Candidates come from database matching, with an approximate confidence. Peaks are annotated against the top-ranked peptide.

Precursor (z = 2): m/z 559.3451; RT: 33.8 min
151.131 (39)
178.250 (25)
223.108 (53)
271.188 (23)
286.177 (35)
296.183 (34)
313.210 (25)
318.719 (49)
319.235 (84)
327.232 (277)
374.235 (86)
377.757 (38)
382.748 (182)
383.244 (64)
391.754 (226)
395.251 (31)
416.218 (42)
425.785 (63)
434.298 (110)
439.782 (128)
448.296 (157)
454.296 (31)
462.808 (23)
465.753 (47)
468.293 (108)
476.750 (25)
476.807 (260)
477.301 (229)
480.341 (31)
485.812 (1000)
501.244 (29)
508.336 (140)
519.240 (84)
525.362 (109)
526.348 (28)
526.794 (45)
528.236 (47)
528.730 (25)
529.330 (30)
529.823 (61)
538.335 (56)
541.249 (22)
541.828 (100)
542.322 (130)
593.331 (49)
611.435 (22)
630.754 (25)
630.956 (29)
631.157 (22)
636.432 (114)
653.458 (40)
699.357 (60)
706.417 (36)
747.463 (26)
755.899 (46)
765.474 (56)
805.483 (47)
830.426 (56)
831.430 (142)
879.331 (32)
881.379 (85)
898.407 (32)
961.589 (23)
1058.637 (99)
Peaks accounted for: 223.108 [y2 +GF], 593.331 [y5 +KEL], 706.417 [y6 +L], 805.483 [y7 +V], 961.589 [y8 +R], 313.210 [b2 +RR], 525.362 [b4 +VL], 653.458 [b5 +K], 327.232 [b5^2], 391.754 [b6^2 +E], 448.296 [b7^2 +L], 476.807 [b8^2 +G], 296.183 [b2-17], 395.251 [b3-17], 508.336 [b4-17], 636.432 [b5-17], 318.719 [b5-17^2], 765.474 [b6-17], 382.748 [b6-18^2], 383.244 [b6-17^2], 439.782 [b7-17^2], 468.293 [b8-17^2]
Proposed peptide: RRVLKELGF (almost certain, 99%)
Modified residues: none
Molecular formula: C51H88N16O12
Monoisotopic mass: 1116.6768 Da
Precursor error: -1.0 ppm
Explained intensity: 40%
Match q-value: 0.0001
Precursor neutral mass: 1116.676 Da
Residues the ladder does not order: none

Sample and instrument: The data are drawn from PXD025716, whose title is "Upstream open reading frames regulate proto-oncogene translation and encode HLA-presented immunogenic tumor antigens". Sample from Homo sapiens. Experimental condition: material: CD34-enriched hematopoietic progenitor cells from mobilized blood; clinical group: benign (no hematological malignancy); extract: HLA class I peptides (W6/32 immunoaffinity); method: nano-LC-MS/MS, Orbitrap Fusion Lumos, CID, positive. Enzyme: none (no digestion step). Fragmentation was done with CID.